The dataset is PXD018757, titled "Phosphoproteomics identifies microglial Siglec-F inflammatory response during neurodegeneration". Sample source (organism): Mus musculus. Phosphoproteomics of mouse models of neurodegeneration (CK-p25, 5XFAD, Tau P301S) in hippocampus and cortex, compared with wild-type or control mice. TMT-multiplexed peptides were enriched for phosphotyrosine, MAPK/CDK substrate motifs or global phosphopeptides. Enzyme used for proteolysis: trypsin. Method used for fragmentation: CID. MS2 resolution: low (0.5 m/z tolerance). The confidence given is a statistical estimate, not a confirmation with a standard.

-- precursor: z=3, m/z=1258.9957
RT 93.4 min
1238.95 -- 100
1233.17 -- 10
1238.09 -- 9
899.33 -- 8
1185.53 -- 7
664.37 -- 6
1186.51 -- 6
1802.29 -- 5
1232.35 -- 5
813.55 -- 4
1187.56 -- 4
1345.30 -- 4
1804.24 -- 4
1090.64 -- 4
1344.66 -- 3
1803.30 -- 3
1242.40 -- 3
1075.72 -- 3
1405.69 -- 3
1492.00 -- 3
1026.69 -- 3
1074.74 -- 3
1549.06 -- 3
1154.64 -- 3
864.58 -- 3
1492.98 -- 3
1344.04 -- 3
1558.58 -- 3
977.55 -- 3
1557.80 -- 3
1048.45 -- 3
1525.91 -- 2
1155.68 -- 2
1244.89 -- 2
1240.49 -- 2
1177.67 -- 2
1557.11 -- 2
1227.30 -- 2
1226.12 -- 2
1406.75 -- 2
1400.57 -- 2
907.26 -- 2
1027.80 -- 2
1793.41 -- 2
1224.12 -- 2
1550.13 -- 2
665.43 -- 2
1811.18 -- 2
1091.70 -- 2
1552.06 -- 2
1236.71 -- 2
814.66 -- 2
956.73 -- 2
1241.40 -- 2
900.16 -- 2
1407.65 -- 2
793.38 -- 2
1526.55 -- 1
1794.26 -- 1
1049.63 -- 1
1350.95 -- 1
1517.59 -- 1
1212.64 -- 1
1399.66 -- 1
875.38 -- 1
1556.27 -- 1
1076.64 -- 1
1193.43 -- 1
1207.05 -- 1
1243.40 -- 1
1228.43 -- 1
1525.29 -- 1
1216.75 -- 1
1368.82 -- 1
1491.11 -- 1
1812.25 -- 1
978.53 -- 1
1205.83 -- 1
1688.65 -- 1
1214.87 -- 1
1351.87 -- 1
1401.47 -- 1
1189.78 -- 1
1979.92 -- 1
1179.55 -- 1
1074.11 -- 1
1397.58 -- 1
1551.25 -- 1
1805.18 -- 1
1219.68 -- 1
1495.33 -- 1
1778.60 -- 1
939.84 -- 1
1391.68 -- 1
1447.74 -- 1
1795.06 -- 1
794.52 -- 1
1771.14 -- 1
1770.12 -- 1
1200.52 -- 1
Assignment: (tmt)-TAFDEAIAELDTLNEDSYK(tmt)DSTLIMQLLR at M+1, probable
Mods: a TMT 6/10/11-plex tag on the N-terminus and a TMT 6/10/11-plex tag on K19
Molecular formula: C160[13C]8H271N37[15N]2O56S
Theoretical neutral mass: 3772.9487 Da
Matched intensity: 14%
Cleavages seen: 9 of 28
Protein match: 14-3-3 protein theta (Ywhaq, P68254)
Location: 194-222
Organism: Mus musculus
Measured neutral mass: 3773.965 Da (M+1 peak)
Order taken from the database: T1-D4, E5-A6, L10-D11, T12-D16, S17-D20, S21-I24, M25-R29
Fragment annotation: [(664.37, "b4"), (665.43, "b4 M+1"), (864.58, "b6"), (899.33, "y13^2+"), (977.55, "b7"), (978.53, "b7 M+1"), (1048.45, "b8"), (1049.63, "b8 M+1"), (1074.74, "y9"), (1177.67, "b9"), (1185.53, "y18^2+"), (1405.69, "b11"), (1406.75, "b11 M+1"), (1557.80, "b24^2+")]